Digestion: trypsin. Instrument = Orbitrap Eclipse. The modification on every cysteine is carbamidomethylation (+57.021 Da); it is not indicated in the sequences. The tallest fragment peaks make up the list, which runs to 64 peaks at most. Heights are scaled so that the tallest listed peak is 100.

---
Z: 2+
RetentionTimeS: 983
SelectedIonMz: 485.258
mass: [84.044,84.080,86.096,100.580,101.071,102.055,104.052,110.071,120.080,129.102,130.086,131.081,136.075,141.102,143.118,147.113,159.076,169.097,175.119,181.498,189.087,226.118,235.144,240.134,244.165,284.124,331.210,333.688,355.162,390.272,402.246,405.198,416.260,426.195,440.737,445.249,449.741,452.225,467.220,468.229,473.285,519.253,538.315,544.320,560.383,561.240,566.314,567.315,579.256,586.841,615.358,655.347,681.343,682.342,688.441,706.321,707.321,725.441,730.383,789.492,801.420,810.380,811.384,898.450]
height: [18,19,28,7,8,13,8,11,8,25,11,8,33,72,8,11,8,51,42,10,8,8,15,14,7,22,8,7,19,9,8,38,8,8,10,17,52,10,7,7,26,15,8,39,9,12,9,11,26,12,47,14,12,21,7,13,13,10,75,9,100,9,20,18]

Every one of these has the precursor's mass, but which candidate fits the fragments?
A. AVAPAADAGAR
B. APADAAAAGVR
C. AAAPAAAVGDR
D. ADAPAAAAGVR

Answer: B, APADAAAAGVR.

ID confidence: confident, 99%
Peak annotations: 801.420 is y9+ | 730.383 is y8+ | 141.102 is a2+ | 449.741 is y10++ | 169.097 is b2+ | 615.358 is y7+ | 175.119 is y1+ | 544.320 is y6+ | 473.285 is y5+ | 284.124 is int(PAD) | 355.162 is b4+ | 240.134 is b3+ | 440.737 is y10-H2O++ | 402.246 is y4+ | 331.210 is y3+ | 426.195 is b5+